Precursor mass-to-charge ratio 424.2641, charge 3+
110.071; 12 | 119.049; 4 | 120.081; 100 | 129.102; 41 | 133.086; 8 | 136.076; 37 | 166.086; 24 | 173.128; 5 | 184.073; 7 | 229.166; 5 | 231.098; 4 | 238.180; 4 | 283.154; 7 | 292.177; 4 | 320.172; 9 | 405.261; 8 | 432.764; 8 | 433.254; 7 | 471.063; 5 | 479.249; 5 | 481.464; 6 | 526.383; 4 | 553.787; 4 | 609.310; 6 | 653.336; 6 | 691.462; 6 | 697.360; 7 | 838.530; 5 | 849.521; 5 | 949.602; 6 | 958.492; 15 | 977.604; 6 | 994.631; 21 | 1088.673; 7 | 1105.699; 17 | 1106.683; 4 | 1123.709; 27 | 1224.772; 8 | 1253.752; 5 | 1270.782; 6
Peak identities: 120.08 = Imm-F | 136.08 = Imm-Y | 166.09 = y1 | 1105.70 = b8 | 320.17 = b2 | 432.76 = b6²⁺ | 405.26 = a3 | 433.25 = b3 | 1088.67 = b8-NH3 | 1270.78 = prec | 691.46 = y5 | 977.60 = b7 | 838.53 = y6 | 526.38 = internal KRLK | 292.18 = a2
Peptide matches:
- RYIFKRLKF - 0.99
Elemental formula: C63H99N17O11 | Matched intensity: 52% | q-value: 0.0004 | Source protein: Lysophospholipid acyltransferase 5 (LPCAT3, Q6P1A2) | Protein positions: 347-355 | Taxon: Homo sapiens | Residues whose order the peaks leave open: R1-Y2, K5-R6

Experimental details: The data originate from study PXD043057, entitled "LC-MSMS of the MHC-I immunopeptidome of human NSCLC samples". The sample analysed here came from Homo sapiens. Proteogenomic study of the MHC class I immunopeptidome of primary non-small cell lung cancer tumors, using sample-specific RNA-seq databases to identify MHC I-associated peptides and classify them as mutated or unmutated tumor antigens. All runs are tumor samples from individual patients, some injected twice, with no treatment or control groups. Conditions of this sample: material: lung tumor tissue; clinical group: non-small cell lung carcinoma; extract: MHC class I immunoprecipitation (W6/32), eluted peptides. The peptides went into the measurement without being digested by a protease. Instrument of acquisition: orbitrap.